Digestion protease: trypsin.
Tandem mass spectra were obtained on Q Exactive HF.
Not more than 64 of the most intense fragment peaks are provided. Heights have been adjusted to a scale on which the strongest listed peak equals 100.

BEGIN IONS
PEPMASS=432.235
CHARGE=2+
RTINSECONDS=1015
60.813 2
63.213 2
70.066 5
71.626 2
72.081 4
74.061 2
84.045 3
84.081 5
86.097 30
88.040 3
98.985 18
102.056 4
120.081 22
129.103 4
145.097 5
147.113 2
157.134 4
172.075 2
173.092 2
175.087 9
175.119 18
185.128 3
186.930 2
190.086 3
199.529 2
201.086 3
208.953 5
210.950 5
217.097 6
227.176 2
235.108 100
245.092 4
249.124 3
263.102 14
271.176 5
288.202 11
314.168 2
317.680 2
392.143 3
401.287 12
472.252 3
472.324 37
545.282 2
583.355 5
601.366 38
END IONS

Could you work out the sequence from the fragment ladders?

Precursor: m/z 432.235; charge: 2+; neutral mass: 862.455 Da.

Starting from water plus a proton (19.018), the y series reads from the C-terminus:
y1 175.119: +156.101 = R
y2 288.202: +113.083 = L/I
y3 401.287: +113.085 = L/I
y4 472.324: +71.037 = A
y5 601.366: +129.042 = E
Whole peptide (MH+) minus the last y ion: 262.10 = a gap consistent with D + F, or M + M

Reading the b ions from the N-terminus, with a proton (1.007) as the start:
b2 263.102: +262.095 = a gap consistent with D + F, or M + M
b3 392.143: +129.041 = E

Partial sequence: <gap 262.095>EALLR. Each L may be isoleucine.

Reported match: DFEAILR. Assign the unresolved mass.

- DF: calculated 262.095, observed 262.095
Whole peptide: calculated 862.455 Da, measured 862.455.

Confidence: 98%
Matched peaks: 175.119: y1 | 288.202: y2 | 401.287: y3 | 472.324: y4 | 601.366: y5 | 263.102: b2 | 392.143: b3 | 271.176: y2-17 | 583.355: y5-18 | 245.092: b2-18 | 88.040: a1 | 235.108: a2 | 157.134: internal AI-28 | 173.092: internal EA-28 | 185.128: internal AI | 201.086: internal EA | 227.176: internal IL | 314.168: internal EAI | 84.045: imm. E-18 | 86.097: imm. L/I | 102.056: imm. E | 120.081: imm. F